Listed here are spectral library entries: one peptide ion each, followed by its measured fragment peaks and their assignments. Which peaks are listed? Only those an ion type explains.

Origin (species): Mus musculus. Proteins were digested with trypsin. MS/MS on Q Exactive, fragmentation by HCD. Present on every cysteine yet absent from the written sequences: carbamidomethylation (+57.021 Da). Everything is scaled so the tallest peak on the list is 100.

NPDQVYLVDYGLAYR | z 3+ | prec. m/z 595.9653
136.076 100 imm(Y)
175.119 14 y1
215.103 7 internal VD
338.183 16 y2
341.147 9 internal PDQ
409.219 37 y3
440.217 11 internal PDQV
455.187 13 b4
522.306 38 y4
537.234 10 b5-NH3
554.260 42 b5
579.327 90 y5
717.315 18 b6
742.391 41 y6
830.409 30 b7
857.415 89 y7
956.474 14 y8
1044.492 10 b9
Probability correct: 0.99